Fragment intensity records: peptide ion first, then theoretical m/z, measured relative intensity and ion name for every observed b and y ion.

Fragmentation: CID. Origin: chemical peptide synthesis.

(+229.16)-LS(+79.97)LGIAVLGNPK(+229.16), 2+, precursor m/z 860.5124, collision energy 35
    473.328; 100 <y2>
    927.582; 72 <y7>
    644.393; 71 <y4>
    757.477; 64 <y5>
    1097.688; 62 <y9>
    793.442; 45 <b5>
    1247.696; 42 <b10>
    1076.632; 41 <b8>
    963.548; 40 <b7>
    1210.772; 40 <y10>
    343.254; 17 <b1>
    1040.667; 17 <y8>
    587.371; 13 <y3>
    376.276; 12 <y1>
    680.358; 12 <b4>
    1133.653; 9 <b9>
    510.253; 6 <b2>
    623.337; 6 <b3>
    864.479; 6 <b6>
    1377.770; 5 <y11>
    689.389; 1 <y11²⁺>
    1344.749; 1 <b11>

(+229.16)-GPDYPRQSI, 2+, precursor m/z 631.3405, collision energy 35
    499.271; 100 <b3>
    763.410; 89 <y6>
    662.335; 14 <b4>
    458.248; 10 <b6²⁺>
    600.346; 6 <y5>
    287.192; 4 <b1>
    975.489; 4 <y8>
    522.277; 3 <b7²⁺>
    565.793; 3 <b8²⁺>
    503.294; 2 <y4>

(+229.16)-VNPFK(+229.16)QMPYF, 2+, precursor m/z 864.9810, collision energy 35
    782.442; 100 <b9²⁺>
    652.383; 96 <b7²⁺>
    586.863; 64 <b6²⁺>
    700.910; 27 <b8²⁺>
    1303.760; 19 <b7>
    1286.681; 17 <y8>
    522.834; 13 <b5²⁺>
    1400.723; 13 <y9>
    443.282; 12 <b2>
    329.150; 10 <y2>
    1172.719; 10 <b6>
    1044.661; 8 <b5>
    1042.559; 6 <y6>
    426.202; 5 <y3>
    557.243; 5 <y4>
    643.844; 5 <y8²⁺>
    687.403; 5 <b4>
    521.783; 2 <y6²⁺>
    540.334; 1 <b3>
    1189.628; 1 <y7>

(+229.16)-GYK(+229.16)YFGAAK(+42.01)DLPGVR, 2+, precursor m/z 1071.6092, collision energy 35
    541.346; 100 <y5>
    1601.873; 94 <b10>
    801.440; 43 <b10²⁺>
    807.513; 19 <b3>
    857.982; 17 <b11²⁺>
    513.291; 16 <y10²⁺>
    970.576; 16 <b4>
    428.262; 13 <y4>
    1335.706; 13 <y12>
    1025.574; 12 <y10>
    1117.645; 12 <b5>
    1714.957; 12 <b11>
    1172.642; 11 <y11>
    984.553; 10 <b14²⁺>
    1174.666; 10 <b6>
    1245.703; 9 <b7>
    928.517; 8 <y14²⁺>
    1316.740; 8 <b8>
    1486.846; 8 <b9>
    846.985; 6 <y13²⁺>
    897.515; 6 <y8>
    656.373; 5 <y6>
    826.478; 5 <y7>
    968.552; 5 <y9>
    1968.099; 5 <b14>
    658.874; 4 <b8²⁺>
    743.927; 4 <b9²⁺>
    450.255; 3 <b2>
    586.825; 3 <y11²⁺>
    623.355; 3 <b7²⁺>
    935.019; 3 <b13²⁺>
    906.508; 2 <b12²⁺>
    1692.964; 2 <y13>

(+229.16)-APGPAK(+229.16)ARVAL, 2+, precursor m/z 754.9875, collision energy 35
    604.387; 100 <b8²⁺>
    1208.768; 95 <y10>
    301.207; 30 <b1>
    689.440; 19 <b10²⁺>
    653.922; 7 <b9²⁺>
    1054.693; 7 <y8>
    1111.715; 4 <y9>
    1207.768; 4 <b8>
    302.207; 3 <y3>
    455.282; 3 <b3>
    527.850; 3 <y8²⁺>
    529.346; 3 <y5>
    1051.666; 3 <b7>
    458.309; 2 <y4>
    526.337; 2 <b7²⁺>
    556.361; 2 <y9²⁺>
    623.371; 2 <b5>
    886.604; 2 <y6>
    980.629; 2 <b6>
    398.260; 1 <b2>

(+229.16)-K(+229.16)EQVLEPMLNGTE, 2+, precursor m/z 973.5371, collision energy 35
    1185.724; 100 <b6>
    820.976; 61 <b10²⁺>
    593.366; 40 <b6²⁺>
    761.350; 40 <y7>
    707.412; 37 <b8²⁺>
    900.010; 37 <b12²⁺>
    763.954; 35 <b9²⁺>
    1056.682; 31 <b5>
    849.487; 21 <b11²⁺>
    943.598; 20 <b4>
    641.892; 15 <b7²⁺>
    844.529; 9 <b3>
    716.471; 8 <b2>
    1413.818; 8 <b8>
    587.428; 5 <b1>
    890.392; 5 <y8>
    1526.902; 5 <b9>
    533.257; 3 <y5>
    420.173; 2 <y4>
    1003.477; 1 <y9>
    1102.545; 1 <y10>
    1282.777; 1 <b7>

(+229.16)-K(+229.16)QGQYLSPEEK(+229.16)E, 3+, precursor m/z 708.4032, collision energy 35
    632.377; 100 <b7²⁺>
    588.861; 76 <b6²⁺>
    860.456; 67 <y5>
    532.319; 61 <b5²⁺>
    947.488; 48 <y6>
    450.787; 17 <b4²⁺>
    634.361; 15 <y3>
    809.946; 14 <b10²⁺>
    505.318; 13 <y2>
    745.424; 13 <b9²⁺>
    1060.572; 12 <y7>
    430.732; 11 <y5²⁺>
    1263.746; 10 <b7>
    763.404; 9 <y4>
    474.248; 5 <y6²⁺>
    900.567; 5 <b4>
    1176.714; 5 <b6>
    587.428; 4 <b1>
    1063.630; 4 <b5>
    386.758; 3 <b3²⁺>
    1223.636; 3 <y8>
    358.247; 2 <b2²⁺>
    772.508; 2 <b3>
    294.218; 1 <b1²⁺>
    680.903; 1 <b8²⁺>
    715.487; 1 <b2>

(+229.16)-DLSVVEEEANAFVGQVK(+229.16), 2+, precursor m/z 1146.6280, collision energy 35
    872.493; 100 <b6>
    376.276; 90 <y1>
    660.424; 90 <y4>
    759.493; 86 <y5>
    906.561; 86 <y6>
    1386.695; 86 <b11>
    743.450; 83 <b5>
    1130.578; 79 <b8>
    1533.763; 71 <b12>
    977.598; 67 <y7>
    1291.721; 64 <y10>
    1315.658; 64 <b10>
    1632.832; 60 <b13>
    644.382; 57 <b4>
    1001.535; 55 <b7>
    1420.763; 55 <y11>
    1162.678; 43 <y9>
    1549.806; 43 <y12>
    1091.641; 40 <y8>
    1648.874; 40 <y13>
    545.313; 31 <b3>
    824.941; 31 <y13²⁺>
    458.281; 29 <b2>
    1817.912; 29 <b15>
    1201.615; 26 <b9>
    475.344; 19 <y2>
    603.403; 19 <y3>
    345.197; 17 <b1>
    1948.059; 14 <y16>
    1689.853; 12 <b14>
    1834.975; 12 <y15>
    1747.943; 10 <y14>
    1916.980; 10 <b16>
    917.991; 7 <y15²⁺>
    546.324; 5 <y8²⁺>
    646.364; 5 <y10²⁺>
    775.407; 5 <y12²⁺>

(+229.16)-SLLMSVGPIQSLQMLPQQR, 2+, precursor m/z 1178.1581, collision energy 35
    1495.805; 100 <y13>
    1438.783; 41 <y12>
    761.443; 37 <b5>
    528.289; 35 <y4>
    543.370; 33 <b3>
    674.411; 33 <b4>
    917.533; 32 <b7>
    1681.905; 32 <y15>
    1828.027; 29 <b15>
    860.511; 26 <b6>
    1594.873; 20 <y14>
    1100.588; 18 <y9>
    1127.670; 17 <b9>
    1812.946; 17 <y16>
    900.472; 16 <y7>
    430.286; 15 <b2>
    1228.647; 12 <y10>
    641.373; 11 <y5>
    772.413; 11 <y6>
    1714.943; 10 <b14>
    1255.728; 9 <b10>
    1455.844; 8 <b12>
    1583.903; 8 <b13>
    1013.556; 6 <y8>
    1342.760; 6 <b11>
    1926.030; 6 <y17>
    1014.586; 3 <b8>
    431.236; 2 <y3>
    841.456; 2 <y15²⁺>
    1341.731; 2 <y11>